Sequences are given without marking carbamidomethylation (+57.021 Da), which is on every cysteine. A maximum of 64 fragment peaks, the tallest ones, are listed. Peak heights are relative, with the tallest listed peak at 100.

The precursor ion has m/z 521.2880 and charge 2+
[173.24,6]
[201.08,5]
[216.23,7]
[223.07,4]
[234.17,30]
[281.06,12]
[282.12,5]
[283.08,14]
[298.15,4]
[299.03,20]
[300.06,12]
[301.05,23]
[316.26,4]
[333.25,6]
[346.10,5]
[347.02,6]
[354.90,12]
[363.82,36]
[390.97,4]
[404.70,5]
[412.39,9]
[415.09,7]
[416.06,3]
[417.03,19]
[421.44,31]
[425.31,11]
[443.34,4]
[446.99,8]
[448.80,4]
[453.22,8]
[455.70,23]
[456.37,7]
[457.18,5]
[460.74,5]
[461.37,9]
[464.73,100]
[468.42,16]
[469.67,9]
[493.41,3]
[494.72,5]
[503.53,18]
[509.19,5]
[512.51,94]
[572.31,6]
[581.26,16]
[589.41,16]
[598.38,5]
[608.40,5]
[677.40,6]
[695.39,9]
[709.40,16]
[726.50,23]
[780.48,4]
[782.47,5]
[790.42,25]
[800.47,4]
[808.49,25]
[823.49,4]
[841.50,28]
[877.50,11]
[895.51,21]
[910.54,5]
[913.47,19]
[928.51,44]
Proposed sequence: ISDHQKVSK
Conf.: confident, 99%
Chemical formula: C44H76N14O15
Precursor mass error: -0.0 ppm
Cleavages seen: 8 of 8
Source protein: Troponin T, cardiac muscle isoform X1 (TNNT2, A0ABM5G6F0)
Location: 292-300
Taxon: Pogona vitticeps
Measured neutral mass: 1040.561 Da
Order taken from the database: none
Annotation: [(173.24, "a2"), (201.08, "b2"), (216.23, "y2-H2O"), (234.17, "y2"), (298.15, "b3-H2O"), (333.25, "y3"), (363.82, "y6 2+"), (412.39, "y7-H2O 2+"), (421.44, "y7 2+"), (443.34, "y4-H2O"), (453.22, "b4"), (461.37, "y4"), (464.73, "y8 2+"), (512.51, "parent-H2O 2+"), (572.31, "y5-NH3"), (581.26, "b5"), (589.41, "y5"), (709.40, "b6"), (726.50, "y6"), (780.48, "a7"), (790.42, "b7-H2O"), (808.49, "b7"), (823.49, "y7-H2O"), (841.50, "y7"), (877.50, "b8-H2O"), (895.51, "b8"), (910.54, "y8-H2O"), (928.51, "y8")]

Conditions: Material from Pogona vitticeps was analysed. Digested with trypsin. MS/MS acquired on Orbitrap Fusion Lumos. Expect fragment mass errors of up to 0.5 m/z.